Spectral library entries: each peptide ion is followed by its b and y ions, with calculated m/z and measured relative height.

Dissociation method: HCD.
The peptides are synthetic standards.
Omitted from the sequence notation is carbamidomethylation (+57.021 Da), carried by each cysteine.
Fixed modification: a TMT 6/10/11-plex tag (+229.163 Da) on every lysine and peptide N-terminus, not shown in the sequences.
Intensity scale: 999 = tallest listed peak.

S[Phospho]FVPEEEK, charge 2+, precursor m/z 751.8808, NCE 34
376.276 390 y1
397.169 210 b1
430.732 40 y5 2+
505.318 170 y2
544.237 20 b2
634.361 170 y3
643.305 230 b3
763.404 60 y4
860.456 999 y5
959.525 110 y6
1106.593 70 y7

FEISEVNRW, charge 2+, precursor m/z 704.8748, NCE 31
205.097 70 y1
361.198 50 y2
377.239 280 b1
475.241 60 y3
506.281 579 b2
574.310 370 y4
602.830 789 b8 2+
619.365 370 b3
703.352 70 y5
706.397 280 b4
790.384 330 y6
835.440 999 b5
903.468 450 y7
934.508 450 b6
1032.511 470 y8
1048.551 290 b7

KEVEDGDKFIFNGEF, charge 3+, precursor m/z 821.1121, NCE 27
166.086 174 y1
294.218 43 b1 2+
352.150 43 y3
358.739 152 b2 2+
408.273 109 b3 2+
466.193 43 y4
472.794 174 b4 2+
530.308 999 b5 2+
558.819 22 b6 2+
587.428 22 b1
613.262 109 y5
615.840 43 y8 2+
616.332 500 b7 2+
726.346 22 y6
794.961 152 b8 2+
868.495 282 b9 2+
925.037 456 b10 2+
944.582 22 b4
998.572 217 b11 2+
1055.593 109 b12 2+
1059.609 43 b5
1084.104 87 b13 2+
1148.625 87 b14 2+
1230.672 109 y8
1231.657 87 b7
1402.720 109 y10

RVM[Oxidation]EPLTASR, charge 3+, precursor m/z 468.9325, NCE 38
175.119 856 y1
193.639 157 b1 2+
262.151 114 y2
316.691 57 b3 2+
322.690 157 y6 2+
333.188 243 y3
381.212 157 b4 2+
386.271 43 b1
429.739 114 b5 2+
434.236 799 y4
486.281 185 b6 2+
536.805 185 b7 2+
547.320 357 y5
572.323 128 b8 2+
615.839 43 b9 2+
644.373 999 y6
773.415 100 y7

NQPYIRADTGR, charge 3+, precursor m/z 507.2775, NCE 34
175.119 140 y1
232.140 10 y2
333.188 699 y3
338.180 20 y6 2+
344.213 60 b1
394.722 30 y7 2+
448.215 60 y4
472.272 430 b2
501.290 210 b6 2+
519.252 160 y5
524.780 90 y9 2+
536.809 20 b7 2+
588.810 30 y10 2+
594.322 999 b8 2+
644.846 50 b9 2+
673.357 190 b10 2+
675.353 10 y6
732.388 110 b4
845.472 20 b5

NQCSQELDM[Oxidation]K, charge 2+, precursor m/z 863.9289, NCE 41
344.213 868 b1
376.276 393 y1
472.272 557 b2
523.311 197 y2
632.302 410 b3
719.334 295 b4
847.393 475 b5
976.436 737 b6
1089.520 262 b7
1204.547 999 b8

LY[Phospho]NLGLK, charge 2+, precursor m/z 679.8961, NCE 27
343.254 569 b1
376.276 999 y1
489.360 210 y2
546.381 729 y3
586.284 160 b2
659.465 200 y4
700.327 180 b3
773.508 230 y5
813.411 360 b4
870.432 150 b5
983.516 370 b6
1016.538 260 y6

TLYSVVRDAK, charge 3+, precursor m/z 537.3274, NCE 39
331.218 340 b1
359.724 50 y4 2+
376.276 450 y1
409.258 100 y5 2+
444.302 440 b2
447.313 939 y2
458.793 60 y6 2+
502.309 150 y7 2+
524.821 290 b7 2+
562.340 999 y3
582.335 529 b8 2+
583.840 270 y8 2+
607.365 410 b3
617.853 50 b9 2+
640.382 519 y9 2+
694.397 979 b4
793.466 539 b5
892.534 130 b6
1003.610 40 y7